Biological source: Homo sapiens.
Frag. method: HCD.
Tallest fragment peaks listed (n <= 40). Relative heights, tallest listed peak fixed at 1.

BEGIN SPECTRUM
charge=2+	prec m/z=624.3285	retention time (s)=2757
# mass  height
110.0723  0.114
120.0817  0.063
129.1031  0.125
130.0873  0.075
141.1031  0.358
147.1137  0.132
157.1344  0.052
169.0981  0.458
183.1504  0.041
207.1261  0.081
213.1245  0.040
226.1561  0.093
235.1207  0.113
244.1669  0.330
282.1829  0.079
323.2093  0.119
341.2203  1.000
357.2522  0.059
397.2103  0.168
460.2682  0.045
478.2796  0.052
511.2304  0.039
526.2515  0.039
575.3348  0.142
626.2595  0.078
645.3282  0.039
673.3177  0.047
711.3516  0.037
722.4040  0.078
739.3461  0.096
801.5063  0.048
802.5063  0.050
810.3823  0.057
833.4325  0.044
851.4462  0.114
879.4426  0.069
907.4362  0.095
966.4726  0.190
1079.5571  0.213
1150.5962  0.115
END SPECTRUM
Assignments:
341.2203: y3
169.0981: b2
141.1031: a2
244.1669: y2
1079.5571: y9
966.4726: y8
397.2103: b4
575.3348: y5
147.1137: y1
129.1031: y1-H2O
323.2093: y3-H2O
1150.5962: y10
110.0723: imm. H
851.4462: y7
235.1207: int(PH)
907.4362: b8
226.1561: y2-H2O
207.1261: int(PH-CO)
282.1829: b3
722.4040: y6
130.0873: y1-NH3
879.4426: a8
120.0817: imm. F
478.2796: y4
673.3177: b6
460.2682: y4-H2O
833.4325: y7-H2O
645.3282: a6
511.2304: int(EFPH)
526.2515: b5
Suggested sequence: PALDEFPHPPK (99%)
PTMs: none
Elemental formula: C59H86N14O16
Calculated mass: 1246.6346 Da
From protein: Gem-associated protein 4 (GEMIN4, P57678)
Location: 191-201
Observed mass: 1246.642 Da
Residues whose order the peaks leave open: none